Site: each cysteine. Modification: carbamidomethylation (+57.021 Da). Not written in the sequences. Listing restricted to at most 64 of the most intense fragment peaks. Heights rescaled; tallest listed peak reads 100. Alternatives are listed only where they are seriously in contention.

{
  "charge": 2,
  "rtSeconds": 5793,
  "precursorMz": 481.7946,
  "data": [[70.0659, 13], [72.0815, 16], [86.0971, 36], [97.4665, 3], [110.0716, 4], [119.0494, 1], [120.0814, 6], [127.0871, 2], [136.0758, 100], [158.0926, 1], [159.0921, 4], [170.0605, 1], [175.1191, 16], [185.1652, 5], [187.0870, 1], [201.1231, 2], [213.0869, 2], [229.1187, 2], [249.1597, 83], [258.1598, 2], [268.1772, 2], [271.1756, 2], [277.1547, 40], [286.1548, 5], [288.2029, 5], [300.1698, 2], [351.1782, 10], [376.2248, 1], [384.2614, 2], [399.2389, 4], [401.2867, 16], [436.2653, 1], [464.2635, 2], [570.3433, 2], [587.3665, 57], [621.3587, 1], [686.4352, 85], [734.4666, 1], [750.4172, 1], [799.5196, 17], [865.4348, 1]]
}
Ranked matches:
  YLVWLLR (0.99)
Modified residues: none
Error: -0.3 ppm
Matched intensity: 89%
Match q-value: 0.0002
Precursor neutral mass: 961.575 Da
Stretches of unproven order: none
Fragment matches:
m/z 175.1191: y1 +R
m/z 288.2029: y2 +L
m/z 401.2867: y3 +L
m/z 587.3665: y4 +W
m/z 686.4352: y5 +V
m/z 799.5196: y6 +L
m/z 277.1547: b2 +YL
m/z 376.2248: b3 +V
m/z 158.0926: y1-NH3
m/z 271.1756: y2-NH3
m/z 384.2614: y3-NH3
m/z 570.3433: y4-NH3
m/z 249.1597: a2
m/z 258.1598: VW-CO internal
m/z 286.1548: VW internal
m/z 300.1698: WL internal
m/z 399.2389: LVW internal
m/z 72.0815: imm. V
m/z 86.0971: imm. L/I
m/z 136.0758: imm. Y
m/z 159.0921: imm. W

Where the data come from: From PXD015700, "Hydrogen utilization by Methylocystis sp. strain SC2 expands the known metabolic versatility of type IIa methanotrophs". Species: Methylocystis hydrogenophila. Conditions of this sample: strain: SC2; material: cells. Proteins were subjected to digestion with trypsin. The peptides were measured on Q Exactive.